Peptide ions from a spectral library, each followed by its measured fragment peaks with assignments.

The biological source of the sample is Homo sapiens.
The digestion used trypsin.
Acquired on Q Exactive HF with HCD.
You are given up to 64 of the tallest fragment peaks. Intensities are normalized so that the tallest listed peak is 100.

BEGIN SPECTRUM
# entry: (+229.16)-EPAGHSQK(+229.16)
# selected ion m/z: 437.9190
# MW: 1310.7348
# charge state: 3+
110.072 <100> = imm(H)
112.087 <12>
115.087 <10>
116.071 <7>
120.095 <4>
142.098 <5>
157.108 <5>
158.092 <18>
167.093 <5>
167.104 <8>
175.119 <52>
175.156 <4>
176.160 <9>
185.127 <20>
188.159 <6>
229.167 <5>
230.170 <60> = cleaved tag
248.181 <6>
255.145 <5>
257.161 <6>
272.172 <4>
274.187 <70>
288.203 <10>
309.692 <5>
317.202 <4>
329.238 <5>
331.218 <16> = a1
347.198 <8>
359.213 <34> = b1
359.728 <6>
361.195 <4> = b5++
376.276 <21> = y1
407.763 <15>
420.259 <4>
428.773 <4>
429.265 <14>
443.318 <4>
444.321 <5>
456.265 <7> = b2
459.276 <10>
485.340 <5>
487.263 <6>
487.307 <7> = y2-NH3
499.307 <7> = a3
504.334 <8> = y2
512.359 <5>
527.303 <13> = b3
528.382 <7>
529.385 <14>
532.329 <5>
542.314 <5>
556.329 <7> = a4
560.324 <15>
583.340 <9>
584.324 <43> = b4
584.345 <12>
588.311 <11>
591.367 <25> = y3
600.367 <9>
601.370 <19>
717.361 <8>
718.384 <7>
719.387 <9>
720.367 <6>
END SPECTRUM
Estimated probability: 99%

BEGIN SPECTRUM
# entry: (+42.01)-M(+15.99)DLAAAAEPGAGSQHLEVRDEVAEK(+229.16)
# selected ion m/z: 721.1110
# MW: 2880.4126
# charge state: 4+
110.072 <13> = imm(H)
115.087 <18> = internal AA-CO
120.081 <6>
136.076 <20>
143.081 <39> = internal AA
155.081 <18> = internal PG
162.058 <7> = a1
169.097 <14>
175.119 <9>
190.053 <99> = b1
201.087 <12> = internal AE
201.123 <19> = internal DL-CO
209.092 <7> = internal EP-H2O
214.118 <29> = internal AAA
226.118 <10> = internal PGA
227.103 <8> = internal EP
229.118 <12> = internal DL
230.170 <43> = cleaved tag
230.176 <24>
241.082 <10> = b2-CH4SO
272.124 <8> = internal AAE
287.069 <6> = b2-H2O
300.155 <10> = internal DLA
301.251 <6>
305.080 <100> = b2
329.246 <5>
358.228 <6>
376.275 <28> = y1
384.297 <12>
390.169 <19> = a3
418.164 <41> = b3
483.364 <21>
489.201 <26> = b4
505.318 <10> = y2
560.238 <7> = b5
576.355 <19> = y3
587.835 <25> = y8++
598.392 <5>
632.351 <6>
652.356 <13> = y9++
675.423 <9> = y4
684.361 <16> = y17+++
699.424 <14>
708.898 <19> = y10++
711.474 <7>
731.418 <6>
741.389 <17>
742.392 <22>
777.427 <25> = y11++
804.465 <9> = y5
841.456 <6> = y12++
844.503 <6>
877.416 <6>
884.973 <9> = y13++
913.483 <21> = y14++
919.494 <7> = y6
949.003 <10> = y15++
959.529 <21>
977.513 <19> = y16++
1017.528 <6> = y17-NH3++
1026.039 <44> = y17++
1113.649 <9>
1146.569 <6>
1283.756 <24>
END SPECTRUM
Estimated probability: 99%

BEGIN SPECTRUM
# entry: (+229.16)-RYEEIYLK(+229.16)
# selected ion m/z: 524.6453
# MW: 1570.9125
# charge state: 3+
110.072 <14>
119.049 <7>
120.081 <31>
136.076 <100> = imm(Y)
158.092 <6>
175.119 <22>
185.127 <9>
188.160 <5>
193.639 <13> = b1++
218.150 <5>
219.147 <5>
221.160 <6>
222.157 <5>
230.170 <54> = cleaved tag
230.177 <9>
248.181 <7>
249.160 <7>
261.174 <5>
309.683 <11>
323.681 <15>
325.695 <27>
339.692 <28> = b3++
344.249 <10>
369.245 <18>
376.276 <69> = y1
386.272 <7> = b1
390.216 <57>
404.214 <52> = b4++
421.255 <5>
446.758 <14>
450.261 <6>
460.754 <7> = b5++
489.360 <50> = y2
500.285 <7>
511.769 <11>
515.346 <11>
521.299 <10>
528.290 <10>
532.308 <17> = b2-NH3
541.325 <6>
542.288 <8> = b6++
562.293 <5>
576.290 <8>
629.328 <17>
633.355 <7>
652.423 <32> = y3
661.351 <30> = b3-NH3
664.342 <8>
668.366 <7>
678.378 <8> = b3
707.901 <7>
728.395 <7>
762.399 <9>
765.506 <7> = y4
779.425 <12> = a4
790.393 <37> = b4-NH3
807.420 <33> = b4
827.405 <6>
892.509 <6> = a5
903.477 <9> = b5-NH3
920.503 <11> = b5
1055.573 <14> = a6
1083.568 <8> = b6
1168.658 <6>
END SPECTRUM
Estimated probability: 99%

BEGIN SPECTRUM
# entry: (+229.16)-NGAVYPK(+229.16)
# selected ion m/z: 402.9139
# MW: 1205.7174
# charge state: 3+
110.072 <61>
119.049 <7>
120.081 <65>
136.076 <62> = imm(Y)
156.077 <4>
158.092 <4>
173.150 <6>
175.119 <16>
176.160 <5>
176.166 <8>
186.113 <15>
188.160 <8>
201.123 <4>
208.793 <6>
213.087 <5>
214.107 <6>
230.170 <100> = cleaved tag
230.177 <28>
237.168 <12> = y2++
247.197 <8>
248.181 <4>
255.115 <4>
256.122 <7>
273.212 <15>
277.172 <8>
288.203 <9>
291.641 <6>
301.207 <7>
305.638 <5>
315.259 <6>
323.234 <6>
343.254 <8>
344.213 <6> = b1
345.196 <8>
345.203 <21>
356.775 <16>
358.228 <5>
367.236 <9>
376.276 <77> = y1
379.791 <7>
384.297 <13>
401.235 <24> = b2
415.187 <6>
416.278 <11>
429.268 <4>
431.743 <7>
441.312 <9>
444.274 <30> = a3
444.300 <5>
455.318 <4> = y2-H2O
459.276 <7>
463.308 <9>
472.272 <56> = b3
473.329 <48> = y2
480.346 <5>
481.349 <20>
487.308 <16>
505.219 <5>
505.318 <4>
528.344 <7>
543.345 <13> = a4
571.341 <19> = b4
581.327 <7>
591.367 <7>
END SPECTRUM
Estimated probability: 98%

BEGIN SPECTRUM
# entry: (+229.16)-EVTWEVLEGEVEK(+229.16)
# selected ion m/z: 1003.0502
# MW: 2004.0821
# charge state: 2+
110.072 <4>
120.081 <6>
136.076 <3>
159.092 <6> = imm(W)
173.150 <7>
175.156 <3>
176.160 <6>
185.127 <8>
186.153 <6>
187.071 <3> = internal EG
188.160 <8>
230.170 <100> = cleaved tag
230.176 <11>
243.134 <4> = internal LE
248.181 <4>
260.139 <3> = internal TW-CO
284.196 <19>
288.134 <7> = internal TW
290.150 <3>
316.129 <4> = internal WE
331.218 <36> = a1
343.261 <3>
359.213 <84> = b1
376.276 <45> = y1
384.297 <4>
417.177 <4> = internal TWE
430.286 <19> = a2
458.281 <44> = b2
481.349 <4>
487.307 <4> = y2-H2O
505.318 <27> = y2
515.303 <12>
515.337 <4>
516.245 <3> = internal VTWE
531.334 <7> = a3
541.318 <14> = b3-H2O
559.329 <44> = b3
604.387 <19> = y3
683.400 <3>
701.380 <3>
717.414 <14> = a4
727.398 <8> = b4-H2O
733.429 <5> = y4
745.409 <16> = b4
790.451 <27> = y5
812.460 <3>
830.424 <4>
846.456 <11> = a5
874.451 <61> = b5
901.481 <5> = y6-H2O
911.519 <4>
919.493 <16> = y6
945.524 <3> = a6
973.519 <22> = b6
1032.578 <16> = y7
1086.604 <7> = b7
1131.645 <8> = y8
1215.646 <6> = b8
1260.689 <5> = y9
1401.706 <4> = b10
1446.765 <3> = y10
1547.812 <3> = y11
1548.819 <3> = y11 iso1
1848.972 <3>
END SPECTRUM
Estimated probability: 99%